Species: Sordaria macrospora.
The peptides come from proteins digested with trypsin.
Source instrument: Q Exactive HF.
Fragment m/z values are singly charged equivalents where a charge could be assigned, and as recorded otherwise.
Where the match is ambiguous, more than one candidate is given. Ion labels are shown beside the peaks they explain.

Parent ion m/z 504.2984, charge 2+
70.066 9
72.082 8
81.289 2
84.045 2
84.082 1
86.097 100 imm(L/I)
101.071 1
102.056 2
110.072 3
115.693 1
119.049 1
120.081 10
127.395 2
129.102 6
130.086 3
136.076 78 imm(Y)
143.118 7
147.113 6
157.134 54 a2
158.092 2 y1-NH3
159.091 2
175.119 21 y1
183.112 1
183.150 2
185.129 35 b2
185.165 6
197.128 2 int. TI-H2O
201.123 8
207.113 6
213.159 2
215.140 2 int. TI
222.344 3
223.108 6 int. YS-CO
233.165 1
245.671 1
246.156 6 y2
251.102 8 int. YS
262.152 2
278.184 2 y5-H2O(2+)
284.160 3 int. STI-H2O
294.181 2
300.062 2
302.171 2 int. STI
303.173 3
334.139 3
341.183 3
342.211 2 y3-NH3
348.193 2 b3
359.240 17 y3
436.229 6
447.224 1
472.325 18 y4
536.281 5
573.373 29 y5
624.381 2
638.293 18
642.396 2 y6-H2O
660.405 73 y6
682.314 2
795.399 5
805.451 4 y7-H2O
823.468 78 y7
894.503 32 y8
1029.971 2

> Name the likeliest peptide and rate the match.
LAYSTIIAR, almost certain

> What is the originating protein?
sphingolipid C(9)-methyltransferase (SMACR_02133, A0A8S8ZW78), residues 459 to 467.

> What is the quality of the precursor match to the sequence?
Theoretical m/z 504.2978; mass error +1.1 ppm.

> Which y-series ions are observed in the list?
y1, y2, y3, y4, y5, y6, y7 and y8.